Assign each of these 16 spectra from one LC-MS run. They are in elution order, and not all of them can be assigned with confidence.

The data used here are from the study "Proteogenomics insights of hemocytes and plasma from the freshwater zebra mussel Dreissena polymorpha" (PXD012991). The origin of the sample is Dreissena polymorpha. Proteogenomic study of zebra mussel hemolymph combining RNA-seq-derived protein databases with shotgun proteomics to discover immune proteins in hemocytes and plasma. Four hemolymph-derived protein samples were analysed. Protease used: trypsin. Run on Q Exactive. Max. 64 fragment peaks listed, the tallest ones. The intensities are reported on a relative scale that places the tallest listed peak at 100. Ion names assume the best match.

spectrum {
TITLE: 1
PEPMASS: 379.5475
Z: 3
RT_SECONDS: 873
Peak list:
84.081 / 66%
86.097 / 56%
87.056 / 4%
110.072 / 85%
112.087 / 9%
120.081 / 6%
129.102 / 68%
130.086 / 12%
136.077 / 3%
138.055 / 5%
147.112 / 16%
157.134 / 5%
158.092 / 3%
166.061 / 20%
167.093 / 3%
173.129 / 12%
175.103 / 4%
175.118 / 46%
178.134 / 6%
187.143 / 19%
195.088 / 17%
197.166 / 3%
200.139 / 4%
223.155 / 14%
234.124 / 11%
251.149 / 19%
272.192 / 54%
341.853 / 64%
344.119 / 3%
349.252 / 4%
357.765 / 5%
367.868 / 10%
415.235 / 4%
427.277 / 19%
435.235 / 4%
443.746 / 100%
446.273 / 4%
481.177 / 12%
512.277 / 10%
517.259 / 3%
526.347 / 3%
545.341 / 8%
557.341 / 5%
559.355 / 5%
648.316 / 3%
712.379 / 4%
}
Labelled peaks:
mz,ion
86.10,Imm-L/I
87.06,Imm-N
110.07,Imm-H
112.09,Imm-R-17
158.09,y1-17
167.09,int. HG-28
175.12,y1
195.09,int. HG
223.16,a2
251.15,b2
272.19,y4^2
341.85,y9^3
344.12,int. GGND
415.24,y7^2
427.28,y3-17
435.24,y8-17^2
443.75,y8^2
512.28,y9^2
526.35,y4-17
Suggested sequence: LHGGNDVIRR
Confidence in the match: very high
Modifications: none
Protein's organism: Dreissena polymorpha
Residues whose order the peaks leave open: G4-D6, V7-R9

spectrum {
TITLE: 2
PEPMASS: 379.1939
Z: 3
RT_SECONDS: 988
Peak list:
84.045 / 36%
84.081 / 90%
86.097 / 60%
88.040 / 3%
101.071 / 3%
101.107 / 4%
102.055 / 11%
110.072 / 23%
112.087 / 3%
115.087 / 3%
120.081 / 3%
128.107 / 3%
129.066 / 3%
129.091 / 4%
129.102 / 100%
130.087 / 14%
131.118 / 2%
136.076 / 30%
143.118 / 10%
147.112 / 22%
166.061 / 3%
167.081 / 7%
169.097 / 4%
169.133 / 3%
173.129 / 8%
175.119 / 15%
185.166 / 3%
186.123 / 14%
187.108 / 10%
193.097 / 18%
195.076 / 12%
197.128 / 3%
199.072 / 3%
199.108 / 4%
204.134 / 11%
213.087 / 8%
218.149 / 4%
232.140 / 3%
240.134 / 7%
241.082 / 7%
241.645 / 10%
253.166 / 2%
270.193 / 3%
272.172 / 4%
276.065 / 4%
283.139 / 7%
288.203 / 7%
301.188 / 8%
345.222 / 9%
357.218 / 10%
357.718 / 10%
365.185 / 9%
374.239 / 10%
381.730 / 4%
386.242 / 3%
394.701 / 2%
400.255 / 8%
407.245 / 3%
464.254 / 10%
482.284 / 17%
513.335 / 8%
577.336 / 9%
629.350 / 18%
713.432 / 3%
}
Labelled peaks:
mz,ion
84.05,Imm-E-18
84.08,Imm-K-17
86.10,Imm-L/I
88.04,Imm-D
101.11,Imm-K
102.06,a1
129.10,y1-18
130.09,y1-17
147.11,y1
218.15,y2
241.08,b2-18
301.19,y3-64
365.19,y3
381.73,y7^2
400.26,y4-64
464.25,y4
513.34,y5-64
577.34,y5
Suggested sequence: EEDGKLVM(+15.99)AK
Confidence in the match: very high
Modifications: oxidation on M8
Protein's organism: Dreissena polymorpha
Residues whose order the peaks leave open: E1-D3, G4-K5

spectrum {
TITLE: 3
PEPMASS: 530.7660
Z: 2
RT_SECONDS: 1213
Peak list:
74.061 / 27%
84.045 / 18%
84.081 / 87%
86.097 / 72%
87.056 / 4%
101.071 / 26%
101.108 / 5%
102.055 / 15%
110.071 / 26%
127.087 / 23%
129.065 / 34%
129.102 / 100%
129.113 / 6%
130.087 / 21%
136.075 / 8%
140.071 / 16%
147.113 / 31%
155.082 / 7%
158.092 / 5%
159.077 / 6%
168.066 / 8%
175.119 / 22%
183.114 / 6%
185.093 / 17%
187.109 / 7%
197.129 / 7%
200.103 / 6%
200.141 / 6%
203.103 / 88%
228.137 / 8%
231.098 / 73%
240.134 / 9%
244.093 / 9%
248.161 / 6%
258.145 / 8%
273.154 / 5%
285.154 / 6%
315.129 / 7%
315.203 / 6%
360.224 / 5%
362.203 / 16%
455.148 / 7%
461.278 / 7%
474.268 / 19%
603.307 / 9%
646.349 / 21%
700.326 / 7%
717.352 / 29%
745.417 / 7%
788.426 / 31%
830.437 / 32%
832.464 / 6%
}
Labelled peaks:
mz,ion
74.06,a1
84.05,Imm-E-18
84.08,Imm-K-17
86.10,Imm-L/I
87.06,Imm-N
101.11,Imm-K
102.06,Imm-E
129.10,y1-18
130.09,y1-17
147.11,y1
203.10,a2
231.10,b2
360.22,y3
474.27,y4
603.31,y5
700.33,y6-17
717.35,y6
830.44,y7
Suggested sequence: TELNENNVK
Confidence in the match: very high
Modifications: none
Protein's organism: Dreissena polymorpha
Residues whose order the peaks leave open: T1-E2, N7-V8

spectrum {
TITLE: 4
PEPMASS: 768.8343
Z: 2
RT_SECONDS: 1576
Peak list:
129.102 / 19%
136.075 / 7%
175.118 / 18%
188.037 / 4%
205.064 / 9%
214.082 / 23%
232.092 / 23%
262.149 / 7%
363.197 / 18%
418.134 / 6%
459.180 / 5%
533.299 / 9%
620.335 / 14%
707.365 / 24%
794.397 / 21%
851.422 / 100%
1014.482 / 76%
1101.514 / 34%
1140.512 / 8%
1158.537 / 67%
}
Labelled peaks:
mz,ion
136.08,Imm-Y
175.12,y1
205.06,int. GM(+15.99)
214.08,b3-18
232.09,b3
262.15,y2
363.20,y3
418.13,b5-18
459.18,b6-64
533.30,y5
620.34,y6
707.37,y7
794.40,y8
851.42,y9
1014.48,y10
1101.51,y11
1158.54,y12
Suggested sequence: SSGM(+15.99)GSYGSSSGLTSR
Confidence in the match: very high
Modifications: oxidation on M4
Protein's organism: Dreissena polymorpha
Residues whose order the peaks leave open: S1-G3, G12-L13

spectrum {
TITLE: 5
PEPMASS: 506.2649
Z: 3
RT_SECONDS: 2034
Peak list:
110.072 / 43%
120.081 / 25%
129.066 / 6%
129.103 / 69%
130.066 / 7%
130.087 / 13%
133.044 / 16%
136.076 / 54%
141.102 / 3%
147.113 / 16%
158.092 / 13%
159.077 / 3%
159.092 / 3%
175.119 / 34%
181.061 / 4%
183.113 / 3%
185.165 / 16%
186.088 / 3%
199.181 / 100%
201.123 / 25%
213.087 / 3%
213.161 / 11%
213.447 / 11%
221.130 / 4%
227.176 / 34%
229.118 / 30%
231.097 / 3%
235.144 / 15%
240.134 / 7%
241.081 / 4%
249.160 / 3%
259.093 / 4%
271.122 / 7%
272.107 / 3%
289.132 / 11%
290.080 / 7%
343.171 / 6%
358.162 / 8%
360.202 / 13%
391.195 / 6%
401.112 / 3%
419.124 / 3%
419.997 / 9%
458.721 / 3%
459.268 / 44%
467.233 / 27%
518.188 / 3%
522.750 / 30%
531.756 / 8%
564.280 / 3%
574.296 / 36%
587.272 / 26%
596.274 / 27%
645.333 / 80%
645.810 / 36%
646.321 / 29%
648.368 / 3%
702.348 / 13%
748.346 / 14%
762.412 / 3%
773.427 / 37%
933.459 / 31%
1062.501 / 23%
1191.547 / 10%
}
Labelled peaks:
mz,ion
133.04,Imm-C(cam)
158.09,y1-17
175.12,y1
185.17,int. LV-28
186.09,int. NA
199.18,a2
201.12,int. VE-28
213.16,int. LV
227.18,b2
229.12,int. VE
231.10,int. EE-28
241.08,int. EE-18
259.09,int. EE
289.13,int. C(+57.02)K
290.08,int. EC(+57.02)
343.17,y3-17
358.16,int. VEE
360.20,y3
401.11,int. EEC(+57.02)-18
419.12,int. EEC(+57.02)
458.72,y8-17^2
459.27,y4
467.23,y8^2
522.75,y9-18^2
531.76,y9^2
574.30,y5
587.27,y10-18^2
596.27,y10^2
645.33,y6
645.81,y11^2
702.35,y12^2
773.43,y7
933.46,y8
1062.50,y9
1191.55,y10
Suggested sequence: LLVEEC(+57.02)KADVNAR
Confidence in the match: very high
Modifications: carbamidomethylation on C6
Residues whose order the peaks leave open: N11-A12

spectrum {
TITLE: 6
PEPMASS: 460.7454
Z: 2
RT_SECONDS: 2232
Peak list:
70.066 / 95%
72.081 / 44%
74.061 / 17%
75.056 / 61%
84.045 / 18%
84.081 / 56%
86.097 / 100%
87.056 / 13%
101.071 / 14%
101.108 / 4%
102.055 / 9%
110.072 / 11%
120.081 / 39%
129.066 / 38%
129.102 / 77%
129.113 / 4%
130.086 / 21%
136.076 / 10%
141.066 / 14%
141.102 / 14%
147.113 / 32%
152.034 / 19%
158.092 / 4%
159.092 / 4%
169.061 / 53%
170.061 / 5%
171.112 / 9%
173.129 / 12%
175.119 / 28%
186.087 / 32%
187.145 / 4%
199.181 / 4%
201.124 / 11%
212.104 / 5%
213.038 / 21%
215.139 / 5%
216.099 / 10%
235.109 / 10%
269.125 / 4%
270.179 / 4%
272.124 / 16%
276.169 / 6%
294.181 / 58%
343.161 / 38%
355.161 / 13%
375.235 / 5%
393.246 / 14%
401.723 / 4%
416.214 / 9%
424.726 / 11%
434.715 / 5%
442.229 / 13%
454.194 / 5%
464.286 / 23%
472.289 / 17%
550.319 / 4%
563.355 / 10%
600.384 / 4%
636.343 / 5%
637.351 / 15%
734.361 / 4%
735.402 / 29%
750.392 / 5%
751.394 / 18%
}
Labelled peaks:
mz,ion
72.08,Imm-V
84.05,Imm-Q-17
84.08,Imm-K-17
101.07,Imm-Q
101.11,Imm-K
120.08,Imm-F
129.10,y1-18
130.09,y1-17
147.11,y1
158.09,a2
169.06,b2-17
186.09,b2
270.18,int. VAV
272.12,int. GDV
276.17,y2-18
294.18,y2
343.16,int. GDVA
393.25,y3
464.29,y4
563.36,y5
735.40,y7
Suggested sequence: GQGDVAVFK
Confidence in the match: very high
Modifications: none
Protein's organism: Dreissena polymorpha
Residues whose order the peaks leave open: G1-Q2, G3-D4

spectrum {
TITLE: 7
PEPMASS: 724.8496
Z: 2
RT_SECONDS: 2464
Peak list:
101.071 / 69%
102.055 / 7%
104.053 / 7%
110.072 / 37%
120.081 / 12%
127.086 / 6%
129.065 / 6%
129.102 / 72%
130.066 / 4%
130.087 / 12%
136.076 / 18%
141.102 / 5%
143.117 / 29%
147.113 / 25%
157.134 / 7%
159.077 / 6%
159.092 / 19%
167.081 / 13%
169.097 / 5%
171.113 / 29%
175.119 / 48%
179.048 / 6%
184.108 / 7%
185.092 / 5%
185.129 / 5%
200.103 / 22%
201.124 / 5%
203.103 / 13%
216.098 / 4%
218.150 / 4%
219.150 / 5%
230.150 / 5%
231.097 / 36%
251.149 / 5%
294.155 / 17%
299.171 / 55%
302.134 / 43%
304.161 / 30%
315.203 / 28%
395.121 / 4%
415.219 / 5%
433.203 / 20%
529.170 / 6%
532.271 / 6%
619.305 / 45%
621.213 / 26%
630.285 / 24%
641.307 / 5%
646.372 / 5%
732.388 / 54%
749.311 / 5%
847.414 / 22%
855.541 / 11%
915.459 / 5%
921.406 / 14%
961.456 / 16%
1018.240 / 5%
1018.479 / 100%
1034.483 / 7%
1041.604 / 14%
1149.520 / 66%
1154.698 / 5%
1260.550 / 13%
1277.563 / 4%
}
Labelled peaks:
mz,ion
102.06,Imm-E
179.05,y1
203.10,a2
231.10,b2
302.13,b3
395.12,y3
415.22,b4
621.21,y5
749.31,y6
921.41,y8
1034.48,y9
Suggested sequence: TEAILATKPETDC(+57.02)
Confidence in the match: high
Modifications: carbamidomethylation on C13
Protein's organism: Dreissena polymorpha
Residues whose order the peaks leave open: T1-E2, A6-T7, P9-E10, T11-D12
Further peaks fit a co-eluting peptide: VAQMGNDLSVEER, 2+, precursor 724.34. Ions: b2 171.11, y1 175.12, b3 299.17, y2 304.16, y3 433.20, y4 532.27, y5 619.31, y6 732.39, y7 847.41, y8 961.46, y9 1018.48, y10 1149.52

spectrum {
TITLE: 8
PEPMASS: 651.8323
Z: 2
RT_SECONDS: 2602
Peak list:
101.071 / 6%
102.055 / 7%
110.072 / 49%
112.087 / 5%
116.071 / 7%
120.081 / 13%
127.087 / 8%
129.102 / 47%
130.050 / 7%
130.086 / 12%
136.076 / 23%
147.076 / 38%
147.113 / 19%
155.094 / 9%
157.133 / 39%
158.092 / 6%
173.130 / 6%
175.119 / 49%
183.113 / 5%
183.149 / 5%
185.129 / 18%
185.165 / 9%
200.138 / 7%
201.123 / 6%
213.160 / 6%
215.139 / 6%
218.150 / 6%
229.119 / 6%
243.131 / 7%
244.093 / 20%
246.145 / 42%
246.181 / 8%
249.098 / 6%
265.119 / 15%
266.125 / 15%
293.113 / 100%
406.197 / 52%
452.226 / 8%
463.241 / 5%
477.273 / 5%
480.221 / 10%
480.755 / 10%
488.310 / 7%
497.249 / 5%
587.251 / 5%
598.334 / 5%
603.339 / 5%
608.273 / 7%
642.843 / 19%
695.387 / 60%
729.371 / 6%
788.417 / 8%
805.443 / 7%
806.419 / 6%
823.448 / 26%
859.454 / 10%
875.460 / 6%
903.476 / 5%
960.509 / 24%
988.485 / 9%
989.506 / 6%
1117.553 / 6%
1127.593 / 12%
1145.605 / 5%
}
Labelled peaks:
mz,ion
101.07,Imm-Q
110.07,Imm-H
112.09,Imm-R-17
120.08,Imm-F
136.08,Imm-Y
158.09,y1-17
175.12,y1
244.09,b3
452.23,a5
480.22,b5
480.76,y7^2
598.33,y4
608.27,b6
695.39,y5
806.42,y6-17
823.45,y6
960.51,y7
Suggested sequence: GDAVHQPFYIR
Confidence in the match: very high
Modifications: none
Residues whose order the peaks leave open: G1-A3, F8-I10

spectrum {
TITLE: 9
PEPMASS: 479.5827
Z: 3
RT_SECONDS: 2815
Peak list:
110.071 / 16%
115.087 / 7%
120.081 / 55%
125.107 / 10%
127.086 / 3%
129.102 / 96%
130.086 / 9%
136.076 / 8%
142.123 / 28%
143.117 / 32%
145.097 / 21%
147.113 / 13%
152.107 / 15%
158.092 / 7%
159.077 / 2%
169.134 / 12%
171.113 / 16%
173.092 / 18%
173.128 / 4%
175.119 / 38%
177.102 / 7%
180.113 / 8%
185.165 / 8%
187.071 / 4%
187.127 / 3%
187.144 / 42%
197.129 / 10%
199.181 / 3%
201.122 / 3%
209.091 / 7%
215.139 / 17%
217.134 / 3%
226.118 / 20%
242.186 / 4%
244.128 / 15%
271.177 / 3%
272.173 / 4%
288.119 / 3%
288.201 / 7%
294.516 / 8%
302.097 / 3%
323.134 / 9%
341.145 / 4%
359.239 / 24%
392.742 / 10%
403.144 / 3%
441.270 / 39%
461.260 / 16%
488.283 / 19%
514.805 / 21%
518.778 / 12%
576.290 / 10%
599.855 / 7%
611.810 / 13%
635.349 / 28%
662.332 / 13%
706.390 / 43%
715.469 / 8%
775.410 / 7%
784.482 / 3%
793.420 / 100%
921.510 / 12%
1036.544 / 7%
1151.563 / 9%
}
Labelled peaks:
mz,ion
120.08,Imm-F
145.10,int. TA-28
158.09,y1-17
159.08,int. SA
173.09,int. TA
175.12,y1
187.07,int. AD
187.14,a2
197.13,b2-18
215.14,b2
244.13,int. DK
271.18,y2-17
288.12,int. TAD
288.20,y2
302.10,int. ADD
359.24,y3
403.14,int. TADD
461.26,y8^2
488.28,y4
518.78,y9^2
576.29,y10^2
611.81,y11^2
635.35,y5
662.33,y12^2
706.39,y6
775.41,y7-18
793.42,y7
921.51,y8
1036.54,y9
1151.56,y10
Suggested sequence: LTADDKSAFEALR
Confidence in the match: very high
Modifications: none
Protein's organism: Dreissena polymorpha
Residues whose order the peaks leave open: none

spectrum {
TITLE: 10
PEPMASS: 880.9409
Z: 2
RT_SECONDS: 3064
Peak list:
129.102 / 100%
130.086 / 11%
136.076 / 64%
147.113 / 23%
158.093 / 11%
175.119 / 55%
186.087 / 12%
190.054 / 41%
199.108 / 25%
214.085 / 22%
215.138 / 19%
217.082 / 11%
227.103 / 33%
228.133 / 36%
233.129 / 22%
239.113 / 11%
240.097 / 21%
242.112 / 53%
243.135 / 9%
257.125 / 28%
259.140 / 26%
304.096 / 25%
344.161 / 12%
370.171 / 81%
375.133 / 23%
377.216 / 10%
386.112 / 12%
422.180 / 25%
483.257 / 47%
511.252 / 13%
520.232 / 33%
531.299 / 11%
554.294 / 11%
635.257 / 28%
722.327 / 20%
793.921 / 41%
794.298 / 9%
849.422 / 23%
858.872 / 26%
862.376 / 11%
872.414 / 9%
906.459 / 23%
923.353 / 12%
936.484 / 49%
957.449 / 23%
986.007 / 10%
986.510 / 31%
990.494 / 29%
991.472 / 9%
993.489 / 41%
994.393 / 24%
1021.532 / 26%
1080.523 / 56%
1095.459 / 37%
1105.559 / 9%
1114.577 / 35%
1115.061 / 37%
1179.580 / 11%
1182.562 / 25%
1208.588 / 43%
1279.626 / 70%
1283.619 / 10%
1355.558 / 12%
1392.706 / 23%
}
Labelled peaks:
mz,ion
129.10,y1-18
130.09,y1-17
136.08,Imm-Y
147.11,y1
228.13,b2
511.25,y4
957.45,y8
1182.56,y11
1283.62,y12
Suggested sequence: VQIHTGPAPFAMYSNK
Confidence in the match: high
Modifications: none
Protein's organism: Dreissena polymorpha
Residues whose order the peaks leave open: V1-Q2, I3-H4, G6-A8, P9-M12, Y13-N15

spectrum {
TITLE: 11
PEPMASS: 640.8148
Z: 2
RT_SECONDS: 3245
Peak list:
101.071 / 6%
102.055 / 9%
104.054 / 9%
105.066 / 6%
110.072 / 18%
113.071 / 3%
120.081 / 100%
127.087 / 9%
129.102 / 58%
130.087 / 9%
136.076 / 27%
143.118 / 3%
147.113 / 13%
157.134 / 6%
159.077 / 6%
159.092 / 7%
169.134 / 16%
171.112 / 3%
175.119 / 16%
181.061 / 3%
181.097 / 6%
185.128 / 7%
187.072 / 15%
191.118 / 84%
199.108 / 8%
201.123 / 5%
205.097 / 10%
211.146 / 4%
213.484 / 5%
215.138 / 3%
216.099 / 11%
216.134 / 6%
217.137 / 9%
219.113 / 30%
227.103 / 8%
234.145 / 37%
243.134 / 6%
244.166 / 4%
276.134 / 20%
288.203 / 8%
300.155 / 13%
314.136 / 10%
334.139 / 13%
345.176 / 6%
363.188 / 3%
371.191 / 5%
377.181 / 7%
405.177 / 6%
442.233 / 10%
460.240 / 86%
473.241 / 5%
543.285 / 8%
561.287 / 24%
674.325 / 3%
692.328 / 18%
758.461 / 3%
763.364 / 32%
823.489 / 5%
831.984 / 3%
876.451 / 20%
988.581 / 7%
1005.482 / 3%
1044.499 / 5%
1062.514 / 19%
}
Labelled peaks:
mz,ion
102.06,Imm-E
104.05,Imm-M
120.08,Imm-F
129.10,y1-18
130.09,y1-17
147.11,y1
157.13,int. LA-28
159.08,int. GE-28
171.11,int. TP-28
181.10,int. TP-18
185.13,int. LA
187.07,int. GE
191.12,a2
199.11,int. TP
205.10,int. FG
215.14,int. EL-28
216.13,y2-18
219.11,b2
227.10,int. PE
234.15,y2
243.13,int. EL
276.13,b3
300.16,int. GEL
314.14,int. PES
334.14,int. FGE
345.18,y3-18
363.19,y3
371.19,int. GELA
377.18,a4
405.18,b4
442.23,y4-18
460.24,y4
561.29,y5
692.33,y6
763.36,y7
876.45,y8
1044.50,y10-18
1062.51,y10
Suggested sequence: AFGELAMTPESK
Confidence in the match: very high
Modifications: none
Residues whose order the peaks leave open: A1-F2

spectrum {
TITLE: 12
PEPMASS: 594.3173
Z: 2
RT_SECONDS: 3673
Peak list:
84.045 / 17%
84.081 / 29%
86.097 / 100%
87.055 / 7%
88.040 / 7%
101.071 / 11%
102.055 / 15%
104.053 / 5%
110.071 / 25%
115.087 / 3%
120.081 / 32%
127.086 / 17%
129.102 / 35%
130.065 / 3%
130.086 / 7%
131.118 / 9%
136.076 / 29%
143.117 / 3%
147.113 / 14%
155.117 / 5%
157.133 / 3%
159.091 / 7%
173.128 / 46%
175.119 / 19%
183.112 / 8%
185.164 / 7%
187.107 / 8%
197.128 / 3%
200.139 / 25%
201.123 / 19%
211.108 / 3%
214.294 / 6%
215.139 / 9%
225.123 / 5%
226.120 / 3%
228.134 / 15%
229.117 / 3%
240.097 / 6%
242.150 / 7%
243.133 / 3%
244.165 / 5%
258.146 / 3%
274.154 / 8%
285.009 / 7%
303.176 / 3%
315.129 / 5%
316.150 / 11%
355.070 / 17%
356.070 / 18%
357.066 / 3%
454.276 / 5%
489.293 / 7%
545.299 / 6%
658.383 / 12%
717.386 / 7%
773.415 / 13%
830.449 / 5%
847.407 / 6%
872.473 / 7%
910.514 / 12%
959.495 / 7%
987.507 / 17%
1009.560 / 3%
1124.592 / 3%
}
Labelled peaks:
mz,ion
84.05,Imm-E-18
86.10,Imm-L/I
88.04,Imm-D
101.07,Imm-Q
102.06,Imm-E
173.13,a2
175.12,y1
183.11,b2-18
201.12,b2
303.18,y2
316.15,b3
545.30,y4
658.38,y5
773.42,y6
872.47,y7
987.51,y8
Suggested sequence: SLDVDLIEQR
Confidence in the match: very high
Modifications: none
Protein's organism: Dreissena polymorpha
Residues whose order the peaks leave open: S1-L2, I7-E8

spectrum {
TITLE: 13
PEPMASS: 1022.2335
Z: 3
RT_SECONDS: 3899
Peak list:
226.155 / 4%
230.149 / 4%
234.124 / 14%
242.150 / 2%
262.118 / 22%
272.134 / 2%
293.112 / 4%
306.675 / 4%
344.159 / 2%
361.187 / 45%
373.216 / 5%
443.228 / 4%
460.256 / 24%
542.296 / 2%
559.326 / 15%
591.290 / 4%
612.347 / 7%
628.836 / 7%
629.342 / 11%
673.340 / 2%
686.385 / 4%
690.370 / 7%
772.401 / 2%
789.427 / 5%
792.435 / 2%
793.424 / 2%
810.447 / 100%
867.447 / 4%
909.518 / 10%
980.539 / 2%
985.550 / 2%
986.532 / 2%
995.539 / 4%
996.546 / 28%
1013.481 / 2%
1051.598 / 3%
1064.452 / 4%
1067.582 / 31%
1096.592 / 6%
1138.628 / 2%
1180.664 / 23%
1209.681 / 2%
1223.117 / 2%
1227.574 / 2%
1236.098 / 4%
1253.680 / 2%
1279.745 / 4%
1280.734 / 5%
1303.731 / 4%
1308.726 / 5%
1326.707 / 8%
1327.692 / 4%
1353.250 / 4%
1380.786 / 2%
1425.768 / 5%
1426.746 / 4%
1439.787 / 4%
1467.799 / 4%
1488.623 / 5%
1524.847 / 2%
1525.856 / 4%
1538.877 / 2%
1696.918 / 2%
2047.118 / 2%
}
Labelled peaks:
mz,ion
226.16,int. KP
230.15,int. TK
234.12,a2
262.12,b2
306.68,y6^2
344.16,b3-17
361.19,b3
373.22,y3
443.23,b4-17
460.26,b4
542.30,b5-17
559.33,b5
612.35,y6
673.34,b6-17
690.37,b6
772.40,b7-17
789.43,b7
792.44,y8-18
793.42,y8-17
810.45,y8
909.52,y9
996.55,y10
1067.58,y11
1138.63,y23^2
1180.66,y12
1253.68,y25^2
1279.75,y13
1380.79,y14
1467.80,y15
2047.12,y21
Suggested sequence: NFVVVMVTKPKPAADSTVIASVPTPAAPTR
Confidence in the match: very high
Modifications: none
Residues whose order the peaks leave open: N1-F2, T8-K9, P10-D15, P23-T24, P25-A27, P28-R30

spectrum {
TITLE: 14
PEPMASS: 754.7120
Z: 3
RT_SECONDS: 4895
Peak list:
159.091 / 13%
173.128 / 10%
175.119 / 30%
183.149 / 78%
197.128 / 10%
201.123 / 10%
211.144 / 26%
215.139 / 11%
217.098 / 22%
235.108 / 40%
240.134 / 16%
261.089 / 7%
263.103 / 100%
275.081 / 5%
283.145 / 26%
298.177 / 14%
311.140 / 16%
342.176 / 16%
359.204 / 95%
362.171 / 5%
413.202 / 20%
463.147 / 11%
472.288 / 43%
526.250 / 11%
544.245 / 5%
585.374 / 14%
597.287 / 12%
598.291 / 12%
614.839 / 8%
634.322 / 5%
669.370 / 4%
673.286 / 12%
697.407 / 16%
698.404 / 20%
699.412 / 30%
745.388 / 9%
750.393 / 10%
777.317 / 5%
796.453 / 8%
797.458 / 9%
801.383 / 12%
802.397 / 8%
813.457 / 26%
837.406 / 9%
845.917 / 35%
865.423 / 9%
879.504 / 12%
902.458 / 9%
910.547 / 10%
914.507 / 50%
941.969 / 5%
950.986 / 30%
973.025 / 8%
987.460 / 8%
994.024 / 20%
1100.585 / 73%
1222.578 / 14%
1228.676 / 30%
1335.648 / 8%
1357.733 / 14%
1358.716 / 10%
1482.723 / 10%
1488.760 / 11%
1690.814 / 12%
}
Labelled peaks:
mz,ion
159.09,Imm-W
173.13,int. IS-28
175.12,y1
183.15,int. PI-28
197.13,int. VP
201.12,int. IS
211.14,int. PI
235.11,a2
261.09,int. ME
263.10,b2
298.18,int. PIS
342.18,y3-17
359.20,y3
362.17,b3
413.20,int. PISD
463.15,int. SDME
472.29,y4
544.25,int. PISDM
585.37,y5
614.84,y10^2
634.32,y16^3
673.29,int. PISDME
699.41,y6
802.40,y13^2
813.46,y7
837.41,y14-17^2
845.92,y14^2
902.46,y15^2
914.51,y8
941.97,y16-18^2
950.99,y16^2
1100.59,y9
1228.68,y10
1357.73,y11
1488.76,y12
1690.81,y14
Suggested sequence: FDVPISDMEKWTNNLLPSR
Confidence in the match: very high
Modifications: none
Protein's organism: Dreissena polymorpha
Residues whose order the peaks leave open: F1-D2, P17-S18

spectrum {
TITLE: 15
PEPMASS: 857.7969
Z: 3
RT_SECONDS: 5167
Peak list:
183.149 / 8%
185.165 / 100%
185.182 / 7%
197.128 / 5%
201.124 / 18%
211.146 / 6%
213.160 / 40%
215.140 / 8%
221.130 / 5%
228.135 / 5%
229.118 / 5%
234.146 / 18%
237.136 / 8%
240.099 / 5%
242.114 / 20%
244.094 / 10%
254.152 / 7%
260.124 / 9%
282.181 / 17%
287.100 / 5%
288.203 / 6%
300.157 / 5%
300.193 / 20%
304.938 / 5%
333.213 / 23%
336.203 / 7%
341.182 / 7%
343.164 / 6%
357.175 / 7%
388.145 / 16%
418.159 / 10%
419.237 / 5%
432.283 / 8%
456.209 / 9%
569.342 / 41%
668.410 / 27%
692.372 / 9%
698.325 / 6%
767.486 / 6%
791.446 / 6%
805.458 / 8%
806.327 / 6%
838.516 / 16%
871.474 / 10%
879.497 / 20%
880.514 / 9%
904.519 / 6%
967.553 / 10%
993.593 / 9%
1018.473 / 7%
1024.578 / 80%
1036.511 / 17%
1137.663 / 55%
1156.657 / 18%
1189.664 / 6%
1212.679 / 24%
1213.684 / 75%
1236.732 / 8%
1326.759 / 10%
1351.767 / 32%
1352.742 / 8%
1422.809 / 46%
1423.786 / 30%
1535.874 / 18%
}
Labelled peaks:
mz,ion
185.17,a2
201.12,int. IS
213.16,b2
234.15,y2
237.14,int. VH
242.11,int. SAT-18
244.09,int. NE
260.12,int. SAT
282.18,b3-18
300.16,int. IAD
300.19,b3
333.21,y3
336.20,int. VVH
357.18,int. NEI
418.16,int. SSNE
432.28,y4
569.34,y5
668.41,y6
767.49,y7
838.52,y8
967.55,y9
1018.47,b10-18
1024.58,y10
1036.51,b10
1137.66,y11
1236.73,y12
1351.77,y13
1422.81,y14
1535.87,y15
Suggested sequence: VISATFSSNEIADVLGEAVVHVVSK
Confidence in the match: very high
Modifications: none
Protein's organism: Dreissena polymorpha
Residues whose order the peaks leave open: V1-I2, A4-E10, S24-K25

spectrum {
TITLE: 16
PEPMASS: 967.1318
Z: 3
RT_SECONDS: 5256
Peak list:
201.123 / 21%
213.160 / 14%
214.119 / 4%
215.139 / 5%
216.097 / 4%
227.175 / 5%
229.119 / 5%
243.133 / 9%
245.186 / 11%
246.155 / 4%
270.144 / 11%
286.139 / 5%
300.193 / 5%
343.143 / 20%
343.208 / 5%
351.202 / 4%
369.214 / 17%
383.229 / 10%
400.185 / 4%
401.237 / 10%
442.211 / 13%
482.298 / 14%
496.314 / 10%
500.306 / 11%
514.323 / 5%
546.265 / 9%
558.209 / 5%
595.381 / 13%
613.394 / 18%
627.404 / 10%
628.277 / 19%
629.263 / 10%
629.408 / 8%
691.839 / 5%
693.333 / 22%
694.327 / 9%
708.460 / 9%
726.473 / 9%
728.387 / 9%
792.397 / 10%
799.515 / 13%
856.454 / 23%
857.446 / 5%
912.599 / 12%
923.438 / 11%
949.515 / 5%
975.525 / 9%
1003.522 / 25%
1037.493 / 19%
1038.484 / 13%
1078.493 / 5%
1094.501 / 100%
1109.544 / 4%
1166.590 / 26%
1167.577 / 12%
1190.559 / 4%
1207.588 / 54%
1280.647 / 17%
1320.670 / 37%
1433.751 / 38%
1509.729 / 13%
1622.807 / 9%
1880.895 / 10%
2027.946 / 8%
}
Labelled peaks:
mz,ion
215.14,b2
227.18,y2-18
245.19,y2
728.39,b6
856.45,b7
975.53,a8
1003.52,b8
1166.59,b9
1280.65,b10
1509.73,b12
1622.81,b13
1880.90,b15
2027.95,b16
Suggested sequence: TLRDIEQFYNTQIEEM(+15.99)PMNVADLI
Confidence in the match: moderate
Next best: TLRDIEQFYNTQIEEMPM(+15.99)NVADLI, very low
The peaks do not settle the modification site.
Protein's organism: Dreissena polymorpha
Further peaks fit a co-eluting peptide: VISSILLLGNMVFQQDR, 2+, precursor 967.03. Ions: b2 213.16, b3 300.19, b5 500.31, y4 546.27, b6 613.39, y5 693.33, b7 726.47, y6 792.40, y7 923.44, y9 1094.50, y10 1207.59, y11 1320.67, y12 1433.75